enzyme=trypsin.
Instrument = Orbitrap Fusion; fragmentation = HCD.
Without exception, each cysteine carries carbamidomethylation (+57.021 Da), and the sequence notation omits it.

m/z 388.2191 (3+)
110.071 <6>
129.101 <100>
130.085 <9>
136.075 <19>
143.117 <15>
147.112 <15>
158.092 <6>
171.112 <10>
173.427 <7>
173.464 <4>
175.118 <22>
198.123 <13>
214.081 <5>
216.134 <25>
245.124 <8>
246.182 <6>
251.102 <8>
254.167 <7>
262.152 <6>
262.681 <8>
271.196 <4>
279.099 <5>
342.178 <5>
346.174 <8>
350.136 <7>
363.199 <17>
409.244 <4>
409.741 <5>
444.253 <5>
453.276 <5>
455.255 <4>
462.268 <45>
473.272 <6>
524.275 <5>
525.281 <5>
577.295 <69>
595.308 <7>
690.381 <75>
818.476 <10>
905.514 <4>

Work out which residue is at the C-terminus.
Residue: arginine (R).

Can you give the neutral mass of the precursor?
Subtract 1.00728 from the m/z and multiply the result by 3: 1161.635 Da.

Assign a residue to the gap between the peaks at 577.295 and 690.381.
Measured gap 113.086 versus residue mass 113.084: a match to leucine or isoleucine (L/I).

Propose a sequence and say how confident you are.
1) LGSSKIDVTSR (0.99)

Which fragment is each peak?
ion	m/z
a2	143.117
y1-NH3	158.092
b2	171.112
y1	175.118
internal SK-H2O	198.123
internal SK	216.134
y2-NH3	245.124
y2	262.152
y3-NH3	346.174
y3	363.199
y7++	409.741
y4-H2O	444.253
b5-H2O	455.255
y4	462.268
b5	473.272
y10++	525.281
y5	577.295
y6	690.381
y7	818.476
y8	905.514